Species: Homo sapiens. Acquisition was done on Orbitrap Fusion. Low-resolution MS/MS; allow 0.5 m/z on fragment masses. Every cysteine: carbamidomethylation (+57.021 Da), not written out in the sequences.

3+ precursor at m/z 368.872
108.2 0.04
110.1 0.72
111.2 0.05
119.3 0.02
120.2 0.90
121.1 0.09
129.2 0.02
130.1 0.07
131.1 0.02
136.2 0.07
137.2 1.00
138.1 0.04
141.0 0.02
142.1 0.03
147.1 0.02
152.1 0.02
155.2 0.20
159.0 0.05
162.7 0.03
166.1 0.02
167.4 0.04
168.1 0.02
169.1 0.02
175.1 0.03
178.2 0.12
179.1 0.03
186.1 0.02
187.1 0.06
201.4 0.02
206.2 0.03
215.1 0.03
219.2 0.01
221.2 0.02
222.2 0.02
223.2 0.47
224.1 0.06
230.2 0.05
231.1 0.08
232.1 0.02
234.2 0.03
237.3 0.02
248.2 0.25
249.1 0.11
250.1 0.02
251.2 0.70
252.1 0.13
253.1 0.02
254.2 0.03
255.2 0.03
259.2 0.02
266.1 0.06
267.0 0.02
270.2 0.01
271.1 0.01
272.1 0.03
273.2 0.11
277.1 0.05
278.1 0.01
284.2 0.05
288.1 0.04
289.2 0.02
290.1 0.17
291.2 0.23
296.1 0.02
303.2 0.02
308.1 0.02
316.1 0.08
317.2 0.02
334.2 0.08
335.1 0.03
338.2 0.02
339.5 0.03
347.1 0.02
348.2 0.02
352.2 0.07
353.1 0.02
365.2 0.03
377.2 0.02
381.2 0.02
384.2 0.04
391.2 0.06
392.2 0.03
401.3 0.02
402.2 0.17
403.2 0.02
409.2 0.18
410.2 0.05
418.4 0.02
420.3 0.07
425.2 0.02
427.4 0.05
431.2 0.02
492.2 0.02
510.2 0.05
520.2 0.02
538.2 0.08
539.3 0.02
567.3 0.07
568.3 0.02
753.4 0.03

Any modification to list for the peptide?
Yes, it carries a heavy SILAC label on K8 and a heavy SILAC label on K9.

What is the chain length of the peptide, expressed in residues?
9 residues.

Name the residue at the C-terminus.
Lysine (K)

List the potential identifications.
HLTGEFEK[+8.0142]K[+8.0142]
Match confidence: near certain, 99%
Next best: none found

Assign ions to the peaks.
immonium H at 110.1, immonium F at 120.2, y1-18 at 137.2, y1 at 155.2, a2 at 223.2, b2 at 251.2, y2-18 at 273.2, y4^2 at 284.2, y2 at 291.2, b3 at 352.2, b3 iso1 at 353.1, y3-18 at 402.2, y3-18 iso1 at 403.2, b4 at 409.2, b4 iso1 at 410.2, y3 at 420.3, b5 at 538.2, b5 iso1 at 539.3, y4 at 567.3, y4 iso1 at 568.3, y6 at 753.4